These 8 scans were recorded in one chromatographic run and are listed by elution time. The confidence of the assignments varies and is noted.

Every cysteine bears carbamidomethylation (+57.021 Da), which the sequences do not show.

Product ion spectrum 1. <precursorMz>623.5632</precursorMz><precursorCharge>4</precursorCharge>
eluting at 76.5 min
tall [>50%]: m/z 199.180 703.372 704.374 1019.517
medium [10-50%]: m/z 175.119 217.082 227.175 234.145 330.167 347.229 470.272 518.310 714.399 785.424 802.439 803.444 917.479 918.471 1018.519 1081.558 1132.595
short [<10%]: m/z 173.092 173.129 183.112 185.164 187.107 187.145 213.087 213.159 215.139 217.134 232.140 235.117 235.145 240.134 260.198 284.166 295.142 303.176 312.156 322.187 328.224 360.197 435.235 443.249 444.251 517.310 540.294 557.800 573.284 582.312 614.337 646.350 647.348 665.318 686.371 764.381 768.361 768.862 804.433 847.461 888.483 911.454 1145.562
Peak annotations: 260.198 y2 +LK, 665.318 y5 +EEM[Oxidation], 764.381 y6 +V, 911.454 y7 +F, 1145.562 y9 +PH, 573.284 y9 2+, 470.272 b5, 284.166 b6 2+ +P, 714.399 b7 +F, 785.424 b8 +A, 847.461 y7-CH4SO, 240.134 b2-NH3, 435.235 b9-NH3 2+
Rank 1: KQGGVPFATAGSGSTPHFVEEM[Oxidation]LK
Match probability: 90%
Next best: none found
Theoretical neutral mass: 2490.2213 Da; Intensity explained: 14%; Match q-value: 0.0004; Protein: Extra-cytoplasmic Solute Receptor (bug, Q1LIS8); Organism: Cupriavidus metallidurans; Order not shown by the fragments: K1-V5, T9-T15, P16-H17, E20-M22, L23-K24
Further peaks fit a co-eluting peptide: LLTDVGETLAGR [z=2] - 175.119 y1, 227.175 b2, 232.140 y2, 303.176 y3, 328.224 b3, 443.249 b4, 517.310 y5, 646.350 y6, 703.372 y7, 802.439 y8, 1018.519 y10

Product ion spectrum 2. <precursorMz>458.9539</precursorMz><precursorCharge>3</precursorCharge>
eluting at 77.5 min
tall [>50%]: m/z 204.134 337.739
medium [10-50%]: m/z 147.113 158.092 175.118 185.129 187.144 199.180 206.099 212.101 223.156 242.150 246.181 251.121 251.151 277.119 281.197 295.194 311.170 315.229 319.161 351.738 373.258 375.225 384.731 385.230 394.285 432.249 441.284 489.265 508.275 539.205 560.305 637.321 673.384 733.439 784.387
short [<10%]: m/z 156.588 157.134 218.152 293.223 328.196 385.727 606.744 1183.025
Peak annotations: 147.113 y1 +K, 204.134 y2 +G, 319.161 y3 +D, 432.249 y4 +L, 489.265 y5 +G, 560.305 y6 +A, 673.384 y7 +L, 251.151 b2 +HI, 295.194 b5 2+ +KPL, 351.738 b6 2+ +I, 328.196 y7-H2O 2+, 384.731 y8-H2O 2+, 385.230 y8-NH3 2+, 441.284 y9-H2O 2+, 223.156 a2, 242.150 internal-LAG
Rank 1: HIKPLILAGLDGK
Match probability: 99%
Next best: none found
Theoretical neutral mass: 1373.8395 Da; Intensity explained: 40%; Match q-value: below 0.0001; Protein: NADH-quinone oxidoreductase subunit F (nuoF, Q1LPV8); Organism: Cupriavidus metallidurans; Order not shown by the fragments: H1-I2, K3-L5

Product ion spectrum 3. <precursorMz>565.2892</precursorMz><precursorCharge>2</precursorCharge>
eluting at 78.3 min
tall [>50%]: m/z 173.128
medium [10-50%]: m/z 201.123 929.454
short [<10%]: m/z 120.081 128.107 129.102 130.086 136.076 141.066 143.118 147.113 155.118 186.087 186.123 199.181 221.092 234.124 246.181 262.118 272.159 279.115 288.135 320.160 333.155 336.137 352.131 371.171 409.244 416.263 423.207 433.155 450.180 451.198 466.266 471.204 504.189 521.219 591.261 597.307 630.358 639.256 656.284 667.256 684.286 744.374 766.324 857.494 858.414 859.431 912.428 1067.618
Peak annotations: 147.113 y1 +K, 246.181 y2 +V, 409.244 y3 +Y, 466.266 y4 +G, 597.307 y5 +M, 744.374 y6 +F, 858.414 y7 +N, 929.454 y8 +A, 201.123 b2 +TV, 272.159 b3 +A, 129.102 y1-H2O, 130.086 y1-NH3, 912.428 y8-NH3, 173.128 a2, 186.087 internal-AN, 221.092 internal-GY, 234.124 internal-NF-CO, 262.118 internal-NF, 279.115 internal-FM, 320.160 internal-GYV, 333.155 internal-ANF, 336.137 internal-FMG, 352.131 internal-MGY, 450.180 internal-NFMG, 451.198 internal-MGYV, 120.081 immonium F, 136.076 immonium Y
Rank 1: TVANFMGYVK
Match probability: 99%
Next best: none found
Theoretical neutral mass: 1128.5638 Da; Intensity explained: 84%; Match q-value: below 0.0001; Protein: Peptidyl-prolyl cis-trans isomerase (ppiA, Q1LPF7); Organism: Cupriavidus metallidurans; Order not shown by the fragments: T1-V2

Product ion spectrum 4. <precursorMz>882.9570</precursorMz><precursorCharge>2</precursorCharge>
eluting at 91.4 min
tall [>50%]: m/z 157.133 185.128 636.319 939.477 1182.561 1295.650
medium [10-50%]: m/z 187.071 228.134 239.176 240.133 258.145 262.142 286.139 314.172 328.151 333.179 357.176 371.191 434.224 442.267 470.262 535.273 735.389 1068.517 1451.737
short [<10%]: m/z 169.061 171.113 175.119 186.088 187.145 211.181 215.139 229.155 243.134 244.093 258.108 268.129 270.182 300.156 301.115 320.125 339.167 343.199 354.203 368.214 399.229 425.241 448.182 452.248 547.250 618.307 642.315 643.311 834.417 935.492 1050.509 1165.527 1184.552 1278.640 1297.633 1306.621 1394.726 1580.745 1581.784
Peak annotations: 262.142 y2 +DK, 333.179 y3 +A, 434.224 y4 +T, 535.273 y5 +T, 636.319 y6 +T, 735.389 y7 +V, 939.477 y9 +GF, 1068.517 y10 +E, 1182.561 y11 +N, 1295.650 y12 +L, 1394.726 y13 +V, 1451.737 y14 +G, 185.128 b2 +AI, 314.172 b3 +E, 371.191 b4 +G, 470.262 b5 +V, 618.307 y6-H2O, 1050.509 y10-H2O, 1165.527 y11-NH3, 1278.640 y12-NH3, 452.248 b5-H2O, 157.133 a2, 343.199 a4, 442.267 a5, 169.061 internal-EG-H2O, 187.071 internal-EG, 215.139 internal-IE-CO, 228.134 internal-LN, 243.134 internal-IE, 244.093 internal-NE, 268.129 internal-EGV-H2O, 270.182 internal-GVL, 286.139 internal-EGV, 300.156 internal-IEG, 301.115 internal-NEG, 339.167 internal-LNE-H2O, 357.176 internal-LNE, 448.182 internal-NEGF
Rank 1: AIEGVLNEGFVTTTADK
Match probability: 99%
Next best: none found
Theoretical neutral mass: 1763.8941 Da; Intensity explained: 82%; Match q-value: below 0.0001; Protein: NADH-quinone oxidoreductase subunit B (nuoB, Q1LPW2); Organism: Cupriavidus metallidurans; Order not shown by the fragments: A1-I2, G9-F10, D16-K17

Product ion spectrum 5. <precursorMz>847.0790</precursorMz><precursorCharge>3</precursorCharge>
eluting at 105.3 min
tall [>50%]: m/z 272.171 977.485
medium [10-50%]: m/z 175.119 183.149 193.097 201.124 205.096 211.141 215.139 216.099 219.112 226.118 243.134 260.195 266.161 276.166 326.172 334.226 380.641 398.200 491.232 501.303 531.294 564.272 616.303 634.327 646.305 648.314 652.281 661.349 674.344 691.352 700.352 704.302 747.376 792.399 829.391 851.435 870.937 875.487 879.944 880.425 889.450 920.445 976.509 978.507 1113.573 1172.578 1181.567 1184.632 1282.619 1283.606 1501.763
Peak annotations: 175.119 y1 +R, 491.232 y4 +AMN, 661.349 y6 +AV, 875.487 y8 +TL, 976.509 y9 +T, 1113.573 y10 +H, 1184.632 y11 +A, 1501.763 y14 +STE, 851.435 y16 2+ +SI, 879.944 y17 2+ +G, 219.112 b2 +FA, 870.937 y17-H2O 2+, 216.099 internal-ASG
Rank 1: FASGAM[Oxidation]SLGSISTEAHTTLAVAMNR
Match probability: 90%
Next best: none found
Theoretical neutral mass: 2538.2207 Da; Intensity explained: 25%; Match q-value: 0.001; Protein: Glutamate synthase [NADPH] large chain (gltB, Q1LI91); Organism: Cupriavidus metallidurans; Order not shown by the fragments: F1-A2, S3-L8, S10-I11, S12-E14, T18-L19, A20-V21, A22-N24

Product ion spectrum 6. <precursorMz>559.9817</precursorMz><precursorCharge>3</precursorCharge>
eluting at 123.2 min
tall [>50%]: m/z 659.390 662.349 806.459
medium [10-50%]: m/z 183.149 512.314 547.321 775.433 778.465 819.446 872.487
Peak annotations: 547.321 y5, 662.349 y6 +D, 775.433 y7 +L, 872.487 y8 +P, 659.390 b5, 806.459 b6 +F, 778.465 a6
Rank 1: LRELFFPLDTTLGR
Match probability: 90%
Next best: none found
Theoretical neutral mass: 1676.9250 Da; Intensity explained: 85%; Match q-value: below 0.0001; Protein: Transmembrane protein (Rmet_1074, Q1LPG6); Organism: Cupriavidus metallidurans; Order not shown by the fragments: L1-F5, T10-R14

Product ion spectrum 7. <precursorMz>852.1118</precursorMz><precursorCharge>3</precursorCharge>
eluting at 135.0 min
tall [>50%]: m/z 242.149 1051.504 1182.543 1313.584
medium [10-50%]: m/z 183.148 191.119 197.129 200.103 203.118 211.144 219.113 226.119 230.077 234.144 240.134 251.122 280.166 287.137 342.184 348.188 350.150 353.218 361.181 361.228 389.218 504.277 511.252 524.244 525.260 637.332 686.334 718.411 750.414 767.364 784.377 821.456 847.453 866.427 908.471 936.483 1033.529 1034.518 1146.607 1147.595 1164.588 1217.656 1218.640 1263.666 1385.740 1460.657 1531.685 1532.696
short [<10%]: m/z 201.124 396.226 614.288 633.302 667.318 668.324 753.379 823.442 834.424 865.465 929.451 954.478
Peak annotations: 234.144 y2 +SK, 348.188 y3 +N, 504.277 y5 +GV, 718.411 y7 +TL, 847.453 y8 +E, 1033.529 y9 +W, 1146.607 y10 +L, 1217.656 y11 +A, 1385.740 y13 +PA, 784.377 b8, 767.364 b8-NH3, 866.427 b9-NH3
Rank 1: AVNDGVEVVSAQPAALWETLGVNSK
Match probability: 90%
Next best: none found
Theoretical neutral mass: 2553.3075 Da; Intensity explained: 19%; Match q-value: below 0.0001; Protein: Bifunctional protein GlmU (glmU, Q1LS04); Organism: Cupriavidus metallidurans; Order not shown by the fragments: A1-V8, V9-Q12, P13-A14, T19-L20, G21-V22, S24-K25

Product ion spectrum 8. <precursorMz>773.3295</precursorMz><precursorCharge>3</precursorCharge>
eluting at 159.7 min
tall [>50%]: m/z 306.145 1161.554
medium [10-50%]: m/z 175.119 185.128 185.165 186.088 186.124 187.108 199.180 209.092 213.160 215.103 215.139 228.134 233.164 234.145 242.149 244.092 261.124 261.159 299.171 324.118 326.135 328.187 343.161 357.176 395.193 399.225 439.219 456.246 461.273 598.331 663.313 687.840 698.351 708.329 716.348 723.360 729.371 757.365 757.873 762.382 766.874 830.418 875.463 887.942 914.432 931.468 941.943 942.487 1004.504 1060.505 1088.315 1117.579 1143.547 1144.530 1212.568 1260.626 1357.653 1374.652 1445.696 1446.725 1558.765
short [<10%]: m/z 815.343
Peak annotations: 175.119 y1 +R, 914.432 y16 2+, 244.092 b2 +NE
Rank 1: NESCSGWENNLVDVFGDYGR
Match probability: 60%
Next best: none found
Further peaks fit a co-eluting peptide: SAFLQDVLANVTETTMHNLSK [z=3] - 234.145 y2, 306.145 b3, 461.273 y4, 598.331 y5, 729.371 y6, 830.418 y7, 931.468 y8, 1060.505 y9, 1161.554 y10, 1260.626 y11, 1445.696 y13

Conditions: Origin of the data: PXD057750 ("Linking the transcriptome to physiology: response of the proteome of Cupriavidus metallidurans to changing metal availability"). Organism: Cupriavidus metallidurans CH34. Recorded for this sample: medium: Tris-buffered mineral salt medium with sodium gluconate. Enzymatic digestion was performed using trypsin. For these measurements the instrument was Orbitrap Exploris 480 and fragmentation was done by HCD.